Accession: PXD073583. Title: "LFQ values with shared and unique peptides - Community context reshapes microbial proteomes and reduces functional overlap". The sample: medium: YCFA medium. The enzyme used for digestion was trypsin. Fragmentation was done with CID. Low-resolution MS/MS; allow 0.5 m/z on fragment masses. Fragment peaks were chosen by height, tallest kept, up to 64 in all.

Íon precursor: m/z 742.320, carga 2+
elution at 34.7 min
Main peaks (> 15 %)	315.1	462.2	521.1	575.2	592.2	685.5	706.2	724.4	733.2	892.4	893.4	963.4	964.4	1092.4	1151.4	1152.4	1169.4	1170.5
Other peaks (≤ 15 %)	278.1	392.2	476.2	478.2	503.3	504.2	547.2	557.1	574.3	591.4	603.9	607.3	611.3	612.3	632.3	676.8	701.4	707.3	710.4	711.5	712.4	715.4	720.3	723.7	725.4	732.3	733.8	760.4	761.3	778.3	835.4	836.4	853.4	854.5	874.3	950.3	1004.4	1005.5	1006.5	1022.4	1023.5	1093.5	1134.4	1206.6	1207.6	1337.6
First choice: GGYNEAGEDEFPAK
Confidence: 0.99
Modified residues: none | Monoisotopic mass: 1482.6263 Da | Backbone bonds with an ion: 11 of 13 | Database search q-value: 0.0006 | Source protein: ABC-type glycerol-3-phosphate transport system, substrate-binding protein (SAMN02745229_03482, A0A1M6DAI9) | Location: 419-432 | Neutral mass: 1482.625 Da
Labelled peaks: 315.1 = y3; 462.2 = y4; 591.4 = y5; 706.2 = y6; 835.4 = y7; 892.4 = y8; 963.4 = y9; 1092.4 = y10; 547.2 = y10^2+; 1206.6 = y11; 603.9 = y11^2+; 685.5 = y12^2+; 278.1 = b3; 392.2 = b4; 521.1 = b5; 592.2 = b6; 778.3 = b8; 1022.4 = b10; 1169.4 = b11; 1337.6 = b13; 874.3 = y8-18; 503.3 = b5-18; 504.2 = b5-17; 575.2 = b6-17; 632.3 = b7-17; 760.4 = b8-18; 761.3 = b8-17; 1004.4 = b10-18; 1151.4 = b11-18; 1152.4 = b11-17; 733.2 = prec-18^2+; 707.3 = y6 isotope; 836.4 = y7 isotope; 893.4 = y8 isotope; 964.4 = y9 isotope; 1023.5 = b10 isotope; 1093.5 = y10 isotope; 1170.5 = b11 isotope; 1207.6 = y11 isotope